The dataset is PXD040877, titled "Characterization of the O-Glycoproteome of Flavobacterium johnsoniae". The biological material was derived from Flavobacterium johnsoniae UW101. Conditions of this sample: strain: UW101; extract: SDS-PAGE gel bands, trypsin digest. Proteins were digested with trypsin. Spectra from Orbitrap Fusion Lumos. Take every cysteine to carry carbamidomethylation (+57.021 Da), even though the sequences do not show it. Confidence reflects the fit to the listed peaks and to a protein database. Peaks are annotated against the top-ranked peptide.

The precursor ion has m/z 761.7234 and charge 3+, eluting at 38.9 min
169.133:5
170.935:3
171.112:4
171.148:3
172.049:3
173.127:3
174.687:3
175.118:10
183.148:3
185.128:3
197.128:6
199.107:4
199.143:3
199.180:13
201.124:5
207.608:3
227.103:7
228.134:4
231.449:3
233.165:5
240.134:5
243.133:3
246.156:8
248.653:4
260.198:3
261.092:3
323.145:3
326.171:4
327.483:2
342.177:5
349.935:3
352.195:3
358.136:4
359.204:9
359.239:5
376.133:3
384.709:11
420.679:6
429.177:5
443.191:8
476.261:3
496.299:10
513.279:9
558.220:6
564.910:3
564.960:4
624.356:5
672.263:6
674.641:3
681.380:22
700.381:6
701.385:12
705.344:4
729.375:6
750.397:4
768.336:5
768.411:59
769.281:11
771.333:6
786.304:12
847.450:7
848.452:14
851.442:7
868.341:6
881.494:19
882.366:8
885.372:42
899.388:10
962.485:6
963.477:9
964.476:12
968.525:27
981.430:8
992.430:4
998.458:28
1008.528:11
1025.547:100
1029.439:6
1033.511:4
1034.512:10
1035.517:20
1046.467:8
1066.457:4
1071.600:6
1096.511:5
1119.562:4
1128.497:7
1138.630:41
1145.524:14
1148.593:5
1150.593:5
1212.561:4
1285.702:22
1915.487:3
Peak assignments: y1+ = 175.118; y2+ = 246.156; y3+ = 359.239; y4+ = 496.299; y4++ = 248.653; y5+ = 624.356; y6+ = 681.380; y7+ = 768.411; y7++ = 384.709; y8+ = 881.494; y9+ = 968.525; y10+ = 1025.547; y10++ = 513.279; y11+ = 1138.630; y12+ = 1285.702; b2+ = 197.128; b3+ = 326.171; b6+ = 771.333; b7+ = 885.372; b8+ = 998.458; b9+ = 1145.524; y7-H2O+ = 750.397; y10-NH3+ = 1008.528; b7-NH3+ = 868.341; b8-NH3+ = 981.430; b9-NH3+ = 1128.497; a2+ = 169.133; int(IG) = 171.112; int(SL-CO) = 173.127; int(IA) = 185.128; int(PE-CO) = 199.107; int(SL) = 201.124; int(PE) = 227.103; int(NL) = 228.134; int(GQH) = 323.145; int(NNL) = 342.177; int(ENN) = 358.136; int(PEW[+15.9949]) = 429.177; int(PEW[+15.9949]E) = 558.220; int(PEW[+15.9949]EN) = 672.263; int(PEW[+15.9949]ENN) = 786.304
Ranking:
1) VPEW[+15.9949]ENNLFIGSLSGQHIAR: 70%